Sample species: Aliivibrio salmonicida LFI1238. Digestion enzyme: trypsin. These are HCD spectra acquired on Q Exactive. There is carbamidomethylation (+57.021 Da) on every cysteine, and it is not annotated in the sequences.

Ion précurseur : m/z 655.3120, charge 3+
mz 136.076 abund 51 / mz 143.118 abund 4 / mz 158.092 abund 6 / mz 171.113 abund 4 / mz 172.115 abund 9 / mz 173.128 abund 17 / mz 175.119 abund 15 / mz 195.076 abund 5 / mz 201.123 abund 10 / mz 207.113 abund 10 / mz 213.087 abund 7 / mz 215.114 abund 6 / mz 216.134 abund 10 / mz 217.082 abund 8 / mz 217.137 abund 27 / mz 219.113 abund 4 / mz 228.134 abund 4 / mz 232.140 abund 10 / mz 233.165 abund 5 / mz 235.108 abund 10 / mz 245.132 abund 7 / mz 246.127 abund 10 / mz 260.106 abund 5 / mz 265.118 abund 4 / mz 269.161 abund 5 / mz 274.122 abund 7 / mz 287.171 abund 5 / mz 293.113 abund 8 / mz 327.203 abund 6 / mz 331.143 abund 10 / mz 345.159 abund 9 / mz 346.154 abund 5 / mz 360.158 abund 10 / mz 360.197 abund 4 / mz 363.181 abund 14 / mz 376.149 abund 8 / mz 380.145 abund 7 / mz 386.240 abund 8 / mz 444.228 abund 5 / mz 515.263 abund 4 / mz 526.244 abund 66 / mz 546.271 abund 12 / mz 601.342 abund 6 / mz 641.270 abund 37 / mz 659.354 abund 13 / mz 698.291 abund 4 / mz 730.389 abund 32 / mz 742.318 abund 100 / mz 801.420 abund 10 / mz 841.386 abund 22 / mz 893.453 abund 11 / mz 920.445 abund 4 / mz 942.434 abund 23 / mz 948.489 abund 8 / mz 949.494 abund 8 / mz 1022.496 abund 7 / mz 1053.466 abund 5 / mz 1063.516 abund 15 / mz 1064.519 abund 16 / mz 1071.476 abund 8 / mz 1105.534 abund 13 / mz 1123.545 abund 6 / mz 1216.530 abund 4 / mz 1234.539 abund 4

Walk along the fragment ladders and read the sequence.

The precursor is at m/z 655.3120, its charge is 3+, and its neutral mass is 1962.914 Da.

Series: y; read from: C-terminus; start: water plus a proton (19.018):
y1 175.119: +156.101 = R
y2 232.140: +57.021 = G
y3 363.181: +131.041 = M
y4 526.244: +163.063 = Y
y5 641.270: +115.026 = D
y6 742.318: +101.048 = T
y7 841.386: +99.068 = V
y8 942.434: +101.048 = T
y9 1071.476: +129.042 = E
y10 1234.539: +163.063 = Y
End of the y ladder to MH+: 729.38 = unidentified residues

b series read N-terminus first; origin at a proton (1.007):
b2 216.134: +215.127 = a gap that fits K + S (order open)
b3 287.171: +71.037 = A
b4 386.240: +99.069 = V
b5 546.271: +160.031 = C(+57.02)
b6 659.354: +113.083 = L/I
b7 730.389: +71.035 = A
b8 893.453: +163.064 = Y
b9 1022.496: +129.043 = E
b10 1123.545: +101.049 = T

From these steps alone: {215.127}AVCLAYETVTDYMGR. L = Leu or Ile.

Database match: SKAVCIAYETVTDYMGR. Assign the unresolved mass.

215.127 = SK (calculated 215.127)
Its calculated mass is 1962.918 Da, and the precursor gives 1962.914.

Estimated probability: 0.99
Fragment ions: 136.076 is imm Y, 143.118 is int(AV-CO), 158.092 is y1-NH3, 171.113 is int(AV), 173.128 is int(TV-CO), 175.119 is y1, 201.123 is int(TV), 207.113 is int(AY-CO), 215.114 is y2-NH3, 216.134 is b2, 217.082 is int(TD), 232.140 is y2, 235.108 is int(AY), 246.127 is int(CI-CO), 260.106 is int(VC), 265.118 is int(YE-CO), 269.161 is b3-H2O, 274.122 is int(CI), 287.171 is b3, 293.113 is int(YE), 331.143 is int(AVC), 345.159 is int(CIA), 346.154 is y3-NH3, 363.181 is y3, 380.145 is int(TDY), 386.240 is b4, 444.228 is int(AVCI), 526.244 is y4, 546.271 is b5, 641.270 is y5, 659.354 is b6, 730.389 is b7, 742.318 is y6, 841.386 is y7, 893.453 is b8, 942.434 is y8, 1022.496 is b9, 1053.466 is y9-H2O, 1071.476 is y9, 1105.534 is b10-H2O, 1123.545 is b10, 1216.530 is y10-H2O, 1234.539 is y10